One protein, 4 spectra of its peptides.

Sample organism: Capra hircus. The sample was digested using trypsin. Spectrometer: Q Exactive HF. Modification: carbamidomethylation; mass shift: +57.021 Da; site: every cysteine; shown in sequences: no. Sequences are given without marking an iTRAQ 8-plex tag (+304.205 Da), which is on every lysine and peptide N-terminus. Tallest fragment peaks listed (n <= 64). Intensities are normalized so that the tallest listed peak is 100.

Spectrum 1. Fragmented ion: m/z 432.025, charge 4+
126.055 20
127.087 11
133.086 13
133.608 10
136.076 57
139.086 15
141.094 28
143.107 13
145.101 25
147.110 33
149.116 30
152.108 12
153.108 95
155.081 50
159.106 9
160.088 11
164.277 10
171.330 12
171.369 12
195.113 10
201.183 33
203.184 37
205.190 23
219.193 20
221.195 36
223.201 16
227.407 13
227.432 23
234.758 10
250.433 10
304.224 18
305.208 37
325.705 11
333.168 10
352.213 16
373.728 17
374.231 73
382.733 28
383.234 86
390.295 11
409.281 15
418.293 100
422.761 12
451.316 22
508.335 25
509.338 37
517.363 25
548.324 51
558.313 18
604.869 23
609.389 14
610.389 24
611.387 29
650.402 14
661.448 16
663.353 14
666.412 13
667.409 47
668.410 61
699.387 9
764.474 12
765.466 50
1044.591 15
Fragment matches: 136.076 is imm Y, 390.295 is a(1), 409.281 is y(4)^2, 418.293 is b(1), 451.316 is y(1), 517.363 is b(2), 548.324 is y(6)^2, 604.869 is y(7)^2, 661.448 is y(3)
Peptide call: LVLYDRPLK
How sure: 98%
Alternatives: none found

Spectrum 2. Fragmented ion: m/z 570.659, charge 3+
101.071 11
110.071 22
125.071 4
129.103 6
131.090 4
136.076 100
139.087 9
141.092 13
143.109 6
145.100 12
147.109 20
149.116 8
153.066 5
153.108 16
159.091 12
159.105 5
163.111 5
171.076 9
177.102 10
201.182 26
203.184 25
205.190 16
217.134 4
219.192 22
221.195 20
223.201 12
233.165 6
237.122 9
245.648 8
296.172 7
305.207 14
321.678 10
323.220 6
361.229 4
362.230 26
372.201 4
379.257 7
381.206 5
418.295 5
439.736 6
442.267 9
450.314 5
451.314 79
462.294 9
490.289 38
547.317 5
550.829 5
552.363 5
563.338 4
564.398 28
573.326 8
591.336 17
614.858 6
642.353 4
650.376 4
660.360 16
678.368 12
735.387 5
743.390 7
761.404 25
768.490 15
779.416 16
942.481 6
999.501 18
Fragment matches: 101.071 is imm Q, 136.076 is imm Y, 362.230 is b(1), 451.314 is y(1), 462.294 is a(2), 490.289 is b(2), 563.338 is a(3), 564.398 is y(2), 573.326 is b(3)-H2O, 591.336 is b(3), 650.376 is a(4), 660.360 is b(4)-H2O, 678.368 is b(4), 761.404 is b(5)-H2O, 768.490 is y(4), 779.416 is b(5), 942.481 is b(6), 999.501 is b(7)
Peptide call: GQTSTYGFLK
How sure: 99%
Alternatives: none found

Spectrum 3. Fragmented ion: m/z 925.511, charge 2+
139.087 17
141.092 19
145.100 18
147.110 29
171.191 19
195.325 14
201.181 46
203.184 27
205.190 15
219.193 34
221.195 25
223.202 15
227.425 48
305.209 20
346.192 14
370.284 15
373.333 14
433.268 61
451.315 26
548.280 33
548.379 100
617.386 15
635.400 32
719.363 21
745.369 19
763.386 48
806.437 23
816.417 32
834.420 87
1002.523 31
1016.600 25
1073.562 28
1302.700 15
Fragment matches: 305.209 is whole tag, 433.268 is b(1), 451.315 is y(1), 617.386 is y(3)-H2O, 635.400 is y(3), 745.369 is b(5)-H2O, 763.386 is b(5), 816.417 is b(6)-H2O, 834.420 is b(6), 1002.523 is b(8), 1016.600 is y(8), 1073.562 is b(9)
Peptide call: QDGGTAPAAAASPK
How sure: 99%
Alternatives: none found

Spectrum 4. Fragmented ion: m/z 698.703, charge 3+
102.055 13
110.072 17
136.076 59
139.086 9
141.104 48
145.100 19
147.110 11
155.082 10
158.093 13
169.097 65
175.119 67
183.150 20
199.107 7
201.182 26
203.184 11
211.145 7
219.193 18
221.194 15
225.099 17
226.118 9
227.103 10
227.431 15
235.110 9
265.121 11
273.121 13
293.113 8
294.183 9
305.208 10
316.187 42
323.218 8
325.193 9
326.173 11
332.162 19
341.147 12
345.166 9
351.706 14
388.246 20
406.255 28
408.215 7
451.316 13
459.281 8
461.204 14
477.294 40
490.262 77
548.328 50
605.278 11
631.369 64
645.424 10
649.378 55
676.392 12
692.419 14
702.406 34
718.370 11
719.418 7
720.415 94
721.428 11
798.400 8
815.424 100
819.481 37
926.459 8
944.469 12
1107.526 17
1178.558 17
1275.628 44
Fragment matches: 102.055 is imm E, 136.076 is imm Y, 158.093 is y(1)-NH3, 169.097 is PA internal, 175.119 is y(1), 183.150 is PL-CO internal, 199.107 is EP-CO internal, 211.145 is PL internal, 227.103 is EP internal, 273.121 is y(2)-NH3, 293.113 is YE internal, 305.208 is whole tag, 406.255 is b(1), 408.215 is y(7)^2, 459.281 is b(2)-H2O, 461.204 is PAYE internal, 477.294 is b(2), 490.262 is y(4), 548.328 is b(3), 605.278 is y(5), 631.369 is b(4)-H2O, 649.378 is b(4), 692.419 is a(5), 702.406 is b(5)-H2O, 718.370 is y(6), 720.415 is b(5), 798.400 is y(7)-NH3, 815.424 is y(7), 819.481 is b(6), 926.459 is y(8)-H2O, 944.469 is y(8), 1107.526 is y(9), 1178.558 is y(10), 1275.628 is y(11)
Peptide call: TAATAVPAYEPLDSLDR
How sure: 99%
Alternatives: none found

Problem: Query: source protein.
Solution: RNA-binding protein 15 (RBM15, A0A8C2RSJ6).

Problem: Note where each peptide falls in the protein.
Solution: LVLYDRPLK (238-246), GQTSTYGFLK (412-421), TAATAVPAYEPLDSLDR (657-673), QDGGTAPAAAASPK (827-840).

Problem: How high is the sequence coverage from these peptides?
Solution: They cover 50 of 1018 residues (5%).